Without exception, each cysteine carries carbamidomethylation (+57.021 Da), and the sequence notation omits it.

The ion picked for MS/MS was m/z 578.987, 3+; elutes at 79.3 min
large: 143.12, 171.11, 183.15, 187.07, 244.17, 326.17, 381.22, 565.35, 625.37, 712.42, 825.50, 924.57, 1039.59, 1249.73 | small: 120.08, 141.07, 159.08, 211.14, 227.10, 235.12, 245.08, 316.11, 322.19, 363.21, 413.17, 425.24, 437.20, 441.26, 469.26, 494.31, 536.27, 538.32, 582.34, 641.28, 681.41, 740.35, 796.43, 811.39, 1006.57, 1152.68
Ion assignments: {"y2+ +PK": 244.17, "y3+ +H": 381.22, "y4+ +L": 494.31, "y5+ +A": 565.35, "y6+ +F": 712.42, "y7+ +L": 825.50, "y8+ +V": 924.57, "y9+ +D": 1039.59, "y10+ +I": 1152.68, "y11+ +P": 1249.73, "y11++": 625.37, "b2+ +AV": 171.11, "b8+": 811.39, "y3-H2O+": 363.21, "a2+": 143.12, "int(AD-CO)": 159.08, "int(PI-CO)": 183.15, "int(AD)": 187.07, "int(PI)": 211.14, "int(EP)": 227.10, "int(HP)": 235.12, "int(DE)": 245.08, "int(ADE)": 316.11, "int(ALH)": 322.19, "int(PID)": 326.17, "int(ADEP)": 413.17, "int(PIDV)": 425.24, "int(FALH)": 469.26, "int(PIDVL)": 538.32, "immonium F": 120.08}
Putative peptide: AVADEPIDVLFALHPK
Certainty: very high
Mods: none | Elemental formula: C81H127N19O23 | Theoretical neutral mass: 1733.9352 Da | Matched intensity: 91% | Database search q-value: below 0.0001 | Taxon: Sordaria macrospora | Measured neutral mass: 1733.939 Da | Termini: one end was not made by the enzyme

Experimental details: The material is from Sordaria macrospora. Sample details: strain: R19027 (wild type); genotype: wild type; genome: PRJNA391581; material: mycelium; time: 7 days; medium: BMM liquid medium; method: trypsin digestion, pH 8. Digestion of the proteins employed trypsin.